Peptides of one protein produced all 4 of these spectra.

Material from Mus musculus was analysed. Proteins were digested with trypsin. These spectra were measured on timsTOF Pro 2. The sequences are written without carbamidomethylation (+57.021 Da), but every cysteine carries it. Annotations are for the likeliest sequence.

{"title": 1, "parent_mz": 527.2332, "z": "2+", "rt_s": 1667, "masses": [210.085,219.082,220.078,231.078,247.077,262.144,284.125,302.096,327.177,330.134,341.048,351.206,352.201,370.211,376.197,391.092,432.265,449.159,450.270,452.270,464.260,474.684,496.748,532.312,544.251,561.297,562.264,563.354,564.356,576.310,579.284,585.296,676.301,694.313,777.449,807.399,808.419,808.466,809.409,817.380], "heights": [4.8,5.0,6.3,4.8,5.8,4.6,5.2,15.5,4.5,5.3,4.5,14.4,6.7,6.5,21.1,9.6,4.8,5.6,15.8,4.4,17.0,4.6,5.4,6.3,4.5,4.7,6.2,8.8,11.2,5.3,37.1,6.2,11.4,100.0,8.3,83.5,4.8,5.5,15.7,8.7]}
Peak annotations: 464.260 y4, 579.284 y5, 694.313 y6, 807.399 y7, 247.077 b2, 376.197 y3-NH3, 562.264 y5-NH3, 676.301 y6-H2O, 219.082 a2, 302.096 internal-DDA
Proposed sequence: DMIDDAFAR
Chance of being right: 0.99
Other candidates: none in contention

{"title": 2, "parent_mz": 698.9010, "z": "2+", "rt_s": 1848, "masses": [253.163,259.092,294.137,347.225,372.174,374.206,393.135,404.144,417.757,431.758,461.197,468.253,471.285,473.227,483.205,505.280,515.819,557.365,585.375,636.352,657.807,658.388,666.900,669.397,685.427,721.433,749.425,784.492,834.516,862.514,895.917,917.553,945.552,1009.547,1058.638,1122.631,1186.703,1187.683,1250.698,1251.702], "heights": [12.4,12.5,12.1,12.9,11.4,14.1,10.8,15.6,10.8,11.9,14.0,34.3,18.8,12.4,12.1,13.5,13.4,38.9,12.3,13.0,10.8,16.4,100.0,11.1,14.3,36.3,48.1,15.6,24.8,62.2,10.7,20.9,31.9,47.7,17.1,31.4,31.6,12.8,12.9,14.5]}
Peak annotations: 468.253 b4, 636.352 b6, 749.425 b7, 862.514 b8, 431.758 b8 2+, 1009.547 b9, 505.280 b9 2+, 1122.631 b10, 1250.698 b11, 945.552 b9-CH4SO, 1058.638 b10-CH4SO, 721.433 a7, 834.516 a8, 666.900 parent-CH4SO 2+, 1251.702 b11 iso1
Proposed sequence: (pyro)-QSLRPALLM(ox)LQK
Chance of being right: 0.99
Other candidates: none in contention

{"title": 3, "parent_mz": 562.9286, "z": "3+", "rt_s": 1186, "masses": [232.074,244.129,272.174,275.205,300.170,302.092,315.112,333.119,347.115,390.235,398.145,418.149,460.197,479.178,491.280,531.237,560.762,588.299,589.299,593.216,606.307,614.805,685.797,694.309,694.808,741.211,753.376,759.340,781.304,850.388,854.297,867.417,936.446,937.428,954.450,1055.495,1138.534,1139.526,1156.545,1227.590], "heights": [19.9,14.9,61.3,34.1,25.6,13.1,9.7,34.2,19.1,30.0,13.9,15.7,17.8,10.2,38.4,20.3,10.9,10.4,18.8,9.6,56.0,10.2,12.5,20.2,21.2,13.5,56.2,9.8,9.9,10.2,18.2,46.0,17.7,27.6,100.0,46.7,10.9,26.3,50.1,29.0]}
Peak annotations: 275.205 y2, 390.235 y3, 491.280 y4, 606.307 y5, 753.376 y6, 867.417 y7, 954.450 y8, 1055.495 y9, 1156.545 y10, 1227.590 y11, 694.309 y12 2+, 300.170 b2, 460.197 b3, 531.237 b4, 588.299 y5-H2O, 850.388 y7-NH3, 936.446 y8-H2O, 937.428 y8-NH3, 1138.534 y10-H2O, 1139.526 y10-NH3, 685.797 y12-NH3 2+, 272.174 a2, 232.074 internal-CA, 244.129 internal-DK, 315.112 internal-CAT-H2O, 333.119 internal-CAT, 347.115 internal-WC, 418.149 internal-WCA, 479.178 internal-FDTD, 694.808 y12 2+ iso1
Proposed sequence: LWCATTSNFDTDKK
Chance of being right: 0.99
Other candidates: none in contention

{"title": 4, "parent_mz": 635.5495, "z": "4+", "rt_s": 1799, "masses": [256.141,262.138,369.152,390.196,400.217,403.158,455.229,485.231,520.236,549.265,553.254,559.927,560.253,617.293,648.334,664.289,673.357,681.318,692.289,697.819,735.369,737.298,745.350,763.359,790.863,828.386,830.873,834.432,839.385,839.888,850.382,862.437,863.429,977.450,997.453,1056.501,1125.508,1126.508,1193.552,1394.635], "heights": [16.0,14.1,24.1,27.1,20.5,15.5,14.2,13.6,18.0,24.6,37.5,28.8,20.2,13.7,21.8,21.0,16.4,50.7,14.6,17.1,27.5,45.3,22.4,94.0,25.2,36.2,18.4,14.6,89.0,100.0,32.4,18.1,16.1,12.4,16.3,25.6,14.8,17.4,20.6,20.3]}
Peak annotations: 262.138 y2, 390.196 y3, 553.254 y4, 681.318 y5, 828.386 y6, 1056.501 y8, 1193.552 y9, 1394.635 y11, 697.819 y11 2+, 790.863 y12 2+, 839.385 y13 2+, 559.927 y13 3+, 763.359 b7, 862.437 b8, 664.289 y5-NH3, 520.236 y8-NH3 2+, 830.873 y13-NH3 2+, 745.350 b7-H2O, 735.369 a7, 834.432 a8, 737.298 internal-PWNSHD, 839.888 y13 2+ iso1
Proposed sequence: VDKEFSGVPWNSHDIFQYQDK
Chance of being right: 0.99
Other candidates: none in contention

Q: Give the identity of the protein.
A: Matrix metalloproteinase-9 (Mmp9, P41245).

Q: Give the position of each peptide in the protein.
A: QSLRPALLMLQK (66-77), DMIDDAFAR (135-143), LWCATTSNFDTDKK (371-384), VDKEFSGVPWNSHDIFQYQDK (668-688).

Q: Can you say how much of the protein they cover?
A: 56 of its 730 residues (8%).